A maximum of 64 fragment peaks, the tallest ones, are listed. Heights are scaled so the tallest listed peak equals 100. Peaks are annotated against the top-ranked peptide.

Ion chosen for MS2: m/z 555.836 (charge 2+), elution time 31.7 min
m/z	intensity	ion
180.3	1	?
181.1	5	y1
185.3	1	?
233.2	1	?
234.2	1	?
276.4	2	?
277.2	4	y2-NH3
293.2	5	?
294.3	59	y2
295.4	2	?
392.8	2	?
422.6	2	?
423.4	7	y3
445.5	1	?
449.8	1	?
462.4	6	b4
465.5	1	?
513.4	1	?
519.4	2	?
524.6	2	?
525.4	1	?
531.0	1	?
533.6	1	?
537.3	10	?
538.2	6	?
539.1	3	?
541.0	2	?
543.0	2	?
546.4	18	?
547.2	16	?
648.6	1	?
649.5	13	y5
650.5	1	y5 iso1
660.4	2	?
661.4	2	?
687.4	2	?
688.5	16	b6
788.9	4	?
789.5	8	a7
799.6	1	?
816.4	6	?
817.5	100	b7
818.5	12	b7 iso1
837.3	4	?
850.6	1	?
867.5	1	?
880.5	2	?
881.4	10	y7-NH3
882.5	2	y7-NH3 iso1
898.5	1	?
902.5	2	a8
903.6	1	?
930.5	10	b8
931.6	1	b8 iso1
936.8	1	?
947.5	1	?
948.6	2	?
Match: IVSR(+6.02)PEELR(+6.02) - 0.99
Modified residues: a heavy SILAC label on R4 and a heavy SILAC label on R9; Formula: C35[13C]12H83N15O15; Explained intensity: 69%; Cleavages seen: 4 of 8; Protein match: T-complex protein 1 subunit gamma (Cct3, P80318); Position in protein: 331-339; Species: Mus musculus

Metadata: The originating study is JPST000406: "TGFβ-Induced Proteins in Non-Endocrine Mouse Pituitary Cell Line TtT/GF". The sample originates from Mus musculus. The study asks which proteins are induced by TGFβ in the mouse pituitary cell line TtT/GF, which has folliculostellate and pericyte-like properties. SILAC was used: vehicle-treated cells in light medium were mixed with heavy-labelled cells treated with TGFβ or with the TGFβ receptor I inhibitor SB431542, in three experiments, with fractionated samples measured twice. The sample: strain: TtT/GF; material: cultured cells; silac mix: vehicle (light) and TGFβ (heavy); fraction: fraction 10. Proteins were digested with trypsin. Tandem mass spectra were obtained on LTQ Orbitrap. Fragment masses are of low resolution, good to about 0.5 m/z.